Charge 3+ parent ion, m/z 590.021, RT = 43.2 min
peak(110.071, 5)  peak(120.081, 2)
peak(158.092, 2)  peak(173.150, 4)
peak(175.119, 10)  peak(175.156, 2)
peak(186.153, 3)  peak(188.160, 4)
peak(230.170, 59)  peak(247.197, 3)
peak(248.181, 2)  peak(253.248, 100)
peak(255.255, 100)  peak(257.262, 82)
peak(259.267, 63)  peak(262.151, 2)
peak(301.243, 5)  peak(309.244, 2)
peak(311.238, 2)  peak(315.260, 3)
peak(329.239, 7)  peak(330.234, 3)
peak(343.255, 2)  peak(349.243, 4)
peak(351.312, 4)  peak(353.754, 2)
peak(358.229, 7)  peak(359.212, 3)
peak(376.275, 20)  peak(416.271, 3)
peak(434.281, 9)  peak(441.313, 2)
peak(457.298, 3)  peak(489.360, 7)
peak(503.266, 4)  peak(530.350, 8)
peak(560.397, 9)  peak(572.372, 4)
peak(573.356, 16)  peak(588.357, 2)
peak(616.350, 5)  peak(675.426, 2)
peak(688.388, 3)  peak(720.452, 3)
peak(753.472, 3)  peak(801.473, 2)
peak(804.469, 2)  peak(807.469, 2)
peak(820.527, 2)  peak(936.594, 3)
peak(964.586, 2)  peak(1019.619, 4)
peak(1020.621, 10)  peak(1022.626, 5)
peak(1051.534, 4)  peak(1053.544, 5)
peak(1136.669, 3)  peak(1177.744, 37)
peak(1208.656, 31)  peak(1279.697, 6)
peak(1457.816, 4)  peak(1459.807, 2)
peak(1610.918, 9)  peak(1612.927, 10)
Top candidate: (tmt)-FK(tmt)TEEDAIK(tmt)
Confidence in the match: very likely, 90%
Competing matches: none in contention
PTMs: a TMT 6/10/11-plex tag on the N-terminus, a TMT 6/10/11-plex tag on K2 and a TMT 6/10/11-plex tag on K9
Formula: C72[13C]12H137N14[15N]3O23
Matched intensity: 20%
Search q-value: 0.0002
Source protein: Succinate-semialdehyde dehydrogenase (KIW84_010327, A0A9D4YJN2)
Residues: 486-494
Measured neutral mass: 1767.041 Da
Interpreted peaks:
120.081,imm F
230.170,cleaved tag
349.243,a1
376.275,y1
489.360,y2
560.397,y3
675.426,y4
804.469,y5
936.594,a4
964.586,b4
1208.656,b6
1279.697,b7

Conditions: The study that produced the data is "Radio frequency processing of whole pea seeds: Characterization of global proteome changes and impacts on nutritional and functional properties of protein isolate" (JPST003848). The analysed material came from Lathyrus oleraceus subsp. oleraceus. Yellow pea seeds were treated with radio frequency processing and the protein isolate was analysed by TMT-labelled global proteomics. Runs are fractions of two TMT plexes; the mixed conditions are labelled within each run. Sample details: material: seed protein isolate. Enzyme used for proteolysis: trypsin. The mass spectrometer was Q Exactive.